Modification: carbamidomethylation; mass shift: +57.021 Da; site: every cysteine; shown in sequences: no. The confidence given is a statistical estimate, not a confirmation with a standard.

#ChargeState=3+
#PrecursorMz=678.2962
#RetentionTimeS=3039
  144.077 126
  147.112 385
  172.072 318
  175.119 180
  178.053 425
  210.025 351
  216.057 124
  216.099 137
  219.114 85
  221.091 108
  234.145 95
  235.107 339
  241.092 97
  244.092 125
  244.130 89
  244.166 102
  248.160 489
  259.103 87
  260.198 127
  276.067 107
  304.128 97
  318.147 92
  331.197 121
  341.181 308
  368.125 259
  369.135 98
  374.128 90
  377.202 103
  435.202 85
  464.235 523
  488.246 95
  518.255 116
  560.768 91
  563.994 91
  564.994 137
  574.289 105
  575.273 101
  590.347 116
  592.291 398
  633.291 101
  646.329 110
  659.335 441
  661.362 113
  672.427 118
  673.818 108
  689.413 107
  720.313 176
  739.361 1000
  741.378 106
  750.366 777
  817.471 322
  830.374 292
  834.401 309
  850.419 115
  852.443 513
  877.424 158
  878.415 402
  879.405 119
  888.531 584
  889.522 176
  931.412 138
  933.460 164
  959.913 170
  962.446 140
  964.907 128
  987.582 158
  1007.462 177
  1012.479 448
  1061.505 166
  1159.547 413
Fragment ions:
  147.11 y1 +K
  248.16 y2 +T
  377.20 y3 +E
  464.24 y4 +S
  592.29 y5 +Q
  739.36 y6 +F
  852.44 y7 +L
  1012.48 y8 +C
  1159.55 y9 +F
  750.37 y12++ +PDK
  830.37 y13++ +C
  931.41 y15++ +SD
  959.91 y16++ +G
  172.07 b2 +NG
  259.10 b3 +S
  374.13 b4 +D
  574.29 y5-H2O
  575.27 y5-NH3
  241.09 b3-H2O
  144.08 a2
  216.10 int QS
  244.13 int DK
  341.18 int PDK
  488.25 int PDKF
What it could be: {"NGSDCPDKFCLFQSETK": "near certain"}
Chemical formula: C85H129N23O31S2
Monoisotopic mass: 2031.8666 Da
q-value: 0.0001
Source protein: Lactotransferrin (LTF, P02788)
Organism: Homo sapiens
Precursor neutral mass: 2031.867 Da
Order not shown by the fragments: P6-K8

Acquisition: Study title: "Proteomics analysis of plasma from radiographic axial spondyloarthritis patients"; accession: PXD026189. The sample was obtained from Homo sapiens. Plasma depleted of six abundant proteins (Hu6 affinity cartridge), short SDS-PAGE migration, single band excised, trypsin digestion, label-free LC-MS/MS on Q Exactive HF. The sample: material: depleted plasma; time: baseline; treatment: none (pre-treatment); clinical group: axial spondyloarthritis, responder. Cleaved with trypsin. The spectra were recorded on Q Exactive HF.